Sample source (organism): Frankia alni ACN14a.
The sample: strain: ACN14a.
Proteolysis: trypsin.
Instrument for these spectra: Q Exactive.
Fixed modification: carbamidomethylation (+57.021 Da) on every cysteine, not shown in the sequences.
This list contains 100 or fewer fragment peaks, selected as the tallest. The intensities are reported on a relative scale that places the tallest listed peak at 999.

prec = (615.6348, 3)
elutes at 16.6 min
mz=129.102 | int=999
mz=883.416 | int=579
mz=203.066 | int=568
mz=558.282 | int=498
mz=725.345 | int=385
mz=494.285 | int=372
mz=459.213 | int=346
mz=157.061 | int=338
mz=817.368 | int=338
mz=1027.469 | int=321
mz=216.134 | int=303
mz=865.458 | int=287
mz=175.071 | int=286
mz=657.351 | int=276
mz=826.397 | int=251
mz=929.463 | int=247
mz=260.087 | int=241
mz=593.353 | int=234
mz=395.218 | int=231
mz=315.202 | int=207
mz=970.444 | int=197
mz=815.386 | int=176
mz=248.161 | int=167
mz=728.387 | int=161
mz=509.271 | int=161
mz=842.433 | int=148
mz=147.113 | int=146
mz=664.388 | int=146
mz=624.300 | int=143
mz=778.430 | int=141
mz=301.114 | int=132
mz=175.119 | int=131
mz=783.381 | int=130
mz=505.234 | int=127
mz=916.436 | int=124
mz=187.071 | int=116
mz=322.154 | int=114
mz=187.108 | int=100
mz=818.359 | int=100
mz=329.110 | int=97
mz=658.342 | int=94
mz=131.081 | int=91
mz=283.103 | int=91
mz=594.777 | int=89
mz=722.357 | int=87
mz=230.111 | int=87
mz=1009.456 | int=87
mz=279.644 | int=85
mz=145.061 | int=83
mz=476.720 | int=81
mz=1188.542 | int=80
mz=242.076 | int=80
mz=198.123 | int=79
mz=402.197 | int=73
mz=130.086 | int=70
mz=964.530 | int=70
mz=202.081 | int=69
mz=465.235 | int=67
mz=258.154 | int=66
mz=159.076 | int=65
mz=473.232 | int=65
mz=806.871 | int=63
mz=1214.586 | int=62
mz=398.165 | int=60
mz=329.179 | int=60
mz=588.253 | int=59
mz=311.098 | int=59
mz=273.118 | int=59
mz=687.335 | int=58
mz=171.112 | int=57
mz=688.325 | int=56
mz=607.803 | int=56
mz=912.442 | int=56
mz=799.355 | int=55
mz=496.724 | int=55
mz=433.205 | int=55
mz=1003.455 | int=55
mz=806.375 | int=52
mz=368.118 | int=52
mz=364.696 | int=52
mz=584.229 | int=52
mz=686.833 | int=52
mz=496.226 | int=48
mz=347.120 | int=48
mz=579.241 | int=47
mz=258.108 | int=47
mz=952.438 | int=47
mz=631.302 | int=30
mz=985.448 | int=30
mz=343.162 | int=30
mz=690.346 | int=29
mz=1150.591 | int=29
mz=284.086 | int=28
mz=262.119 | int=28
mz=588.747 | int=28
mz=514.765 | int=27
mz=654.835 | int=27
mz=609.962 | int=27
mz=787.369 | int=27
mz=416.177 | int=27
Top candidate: SKGEAGTGEVSNAVVHM[+15.9949]R 99%
Chemical formula: C74H125N25O28S
Precursor error: -1.1 ppm
Share of listed intensity explained: 44%
Bonds covered: 14 of 17
From protein: Pyridoxal 5'-phosphate synthase subunit PdxS (pdx1, Q0RNV1)
Location: 164-181
Protein's organism: Frankia alni
Order not fixed by the main ion series: S1-K2, G3-E4, G6-T7
Assigned peaks: 175.119 (y(1)); 322.154 (y(2)); 459.213 (y(3)); 230.111 (y(3)^2); 558.282 (y(4)); 279.644 (y(4)^2); 657.351 (y(5)); 329.179 (y(5)^2); 728.387 (y(6)); 364.696 (y(6)^2); 842.433 (y(7)); 929.463 (y(8)); 465.235 (y(8)^2); 514.765 (y(9)^2); 1214.586 (y(11)); 607.803 (y(11)^2); 686.833 (y(13)^2); 722.357 (y(14)^2); 815.386 (y(16)^2); 216.134 (b(2)); 402.197 (b(4)); 473.232 (b(5)); 631.302 (b(7)); 688.325 (b(8)); 817.368 (b(9)); 916.436 (b(10)); 1003.455 (b(11)); 1188.542 (b(13)); 594.777 (b(13)^2); 258.154 (y(2)-CH4SO); 494.285 (y(4)-CH4SO); 593.353 (y(5)-CH4SO); 664.388 (y(6)-CH4SO); 778.430 (y(7)-CH4SO); 865.458 (y(8)-CH4SO); 912.442 (y(8)-NH3); 964.530 (y(9)-CH4SO); 1150.591 (y(11)-CH4SO); 654.835 (y(13)-CH4SO^2); 783.381 (y(16)-CH4SO^2); 806.375 (y(16)-H2O^2); 806.871 (y(16)-NH3^2); 198.123 (b(2)-H2O); 799.355 (b(9)-H2O); 985.448 (b(11)-H2O); 609.962 (prec-NH3^3); 258.108 (internal GEA); 273.118 (internal SNA); 687.335 (y(13)^2 isotope)
Likely interfering peptide: SDGSGTTDNFTK, 2+, precursor 615.27. Ions: 147.113 (y(1)); 203.066 (b(2)); 248.161 (y(2)); 260.087 (b(3)); 347.120 (b(4)); 509.271 (y(4)); 624.300 (y(5)); 725.345 (y(6)); 826.397 (y(7)); 883.416 (y(8)); 970.444 (y(9)); 1027.469 (y(10))